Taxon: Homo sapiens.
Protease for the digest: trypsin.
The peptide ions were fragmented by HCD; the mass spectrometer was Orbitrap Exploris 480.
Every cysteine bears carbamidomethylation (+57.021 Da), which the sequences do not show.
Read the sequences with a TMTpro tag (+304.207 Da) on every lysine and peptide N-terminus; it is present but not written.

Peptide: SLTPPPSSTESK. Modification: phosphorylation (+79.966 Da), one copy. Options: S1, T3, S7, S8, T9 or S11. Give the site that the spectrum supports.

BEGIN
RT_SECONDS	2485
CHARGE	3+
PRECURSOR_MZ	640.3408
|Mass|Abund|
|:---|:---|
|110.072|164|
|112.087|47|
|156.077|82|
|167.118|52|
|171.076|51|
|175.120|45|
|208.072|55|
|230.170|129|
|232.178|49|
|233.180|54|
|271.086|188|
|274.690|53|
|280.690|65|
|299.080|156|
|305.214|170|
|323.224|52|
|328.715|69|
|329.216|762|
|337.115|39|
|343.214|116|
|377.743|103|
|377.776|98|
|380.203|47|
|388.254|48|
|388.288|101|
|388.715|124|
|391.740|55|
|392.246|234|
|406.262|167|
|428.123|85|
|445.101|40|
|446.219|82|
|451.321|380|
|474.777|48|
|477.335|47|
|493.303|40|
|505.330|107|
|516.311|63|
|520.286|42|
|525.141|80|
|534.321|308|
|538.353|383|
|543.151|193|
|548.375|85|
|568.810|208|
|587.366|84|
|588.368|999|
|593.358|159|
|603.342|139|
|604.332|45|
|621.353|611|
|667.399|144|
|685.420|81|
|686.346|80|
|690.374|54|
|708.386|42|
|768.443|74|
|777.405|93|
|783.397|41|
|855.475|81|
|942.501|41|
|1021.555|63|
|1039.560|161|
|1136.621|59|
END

It sits on T3: SLT[Phospho]PPPSSTESK. b1 at 392.246 and b2 at 505.330 will fit T3 but will not fit S1. Modification at T3 explains y8++ at 568.810, b3 at 686.346 and y7 at 1039.560; modification at S7 does not. Looking at y8++ at 568.810, y5 at 855.475 and y7 at 1039.560, the match is with T3, not with S8.

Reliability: 99%
Ion assignments: {"305.214": "intact tag", "392.246": "b1", "451.321": "y1", "477.335": "a2", "505.330": "b2", "520.286": "y7++", "538.353": "y2", "568.810": "y8++", "588.368": "b3-H3PO4", "667.399": "y3", "685.420": "b4-H3PO4", "686.346": "b3", "768.443": "y4", "783.397": "b4", "855.475": "y5", "942.501": "y6", "1021.555": "y7-H2O", "1039.560": "y7", "1136.621": "y8"}